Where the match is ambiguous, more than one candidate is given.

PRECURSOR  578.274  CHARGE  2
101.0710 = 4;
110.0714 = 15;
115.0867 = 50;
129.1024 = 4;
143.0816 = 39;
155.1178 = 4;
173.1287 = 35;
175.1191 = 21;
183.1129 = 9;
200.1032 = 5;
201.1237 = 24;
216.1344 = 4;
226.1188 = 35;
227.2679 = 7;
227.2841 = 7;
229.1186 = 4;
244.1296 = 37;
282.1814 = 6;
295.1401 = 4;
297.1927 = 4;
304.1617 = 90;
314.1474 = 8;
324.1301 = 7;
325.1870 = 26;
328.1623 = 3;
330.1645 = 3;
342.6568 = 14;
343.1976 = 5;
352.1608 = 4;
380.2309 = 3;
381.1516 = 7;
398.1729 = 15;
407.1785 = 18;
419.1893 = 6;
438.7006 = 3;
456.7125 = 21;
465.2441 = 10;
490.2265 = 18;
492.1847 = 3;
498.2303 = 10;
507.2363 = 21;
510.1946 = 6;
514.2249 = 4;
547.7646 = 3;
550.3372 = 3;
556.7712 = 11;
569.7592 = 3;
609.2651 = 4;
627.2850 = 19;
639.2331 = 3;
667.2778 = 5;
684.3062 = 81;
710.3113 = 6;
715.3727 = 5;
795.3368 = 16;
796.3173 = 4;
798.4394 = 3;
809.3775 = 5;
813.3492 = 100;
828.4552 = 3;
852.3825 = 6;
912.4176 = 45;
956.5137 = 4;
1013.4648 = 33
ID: [Carbamyl]-VTVEGHADER (very likely)
Modifications: carbamylation on the N-terminus | Molecular formula: C46H74N16O19 | Calculated mass: 1154.5316 Da | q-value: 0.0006 | Measured neutral mass: 1154.533 Da | Residues whose order the peaks leave open: none
Peak annotations: 813.3492 = y7 | 304.1617 = y2 | 684.3062 = y6 | 115.0867 = a1 | 912.4176 = y8 | 143.0816 = b1 | 244.1296 = b2 | 173.1287 = internal-TV-CO | 226.1188 = b2-H2O | 1013.4648 = y9 | 325.1870 = b3-H2O | 201.1237 = internal-TV | 456.7125 = y8²⁺ | 175.1191 = y1 | 507.2363 = y9²⁺ | 627.2850 = y5 | 407.1785 = y7²⁺ | 490.2265 = y4 | 795.3368 = y7-H2O | 110.0714 = H immonium | 398.1729 = y7-H2O²⁺ | 342.6568 = y6²⁺ | 498.2303 = y9-H2O²⁺ | 183.1129 = internal-TV-H2O | 314.1474 = y5²⁺ | 381.1516 = internal-GHAD | 324.1301 = internal-EGH | 419.1893 = y3 | 852.3825 = b8 | 343.1976 = b3 | 667.2778 = y6-NH3 | 796.3173 = y7-NH3 | 229.1186 = internal-VE | 216.1344 = a2 | 330.1645 = internal-TVE | 569.7592 = parent-NH3²⁺

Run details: Protease used: trypsin. Fragmentation was done with HCD.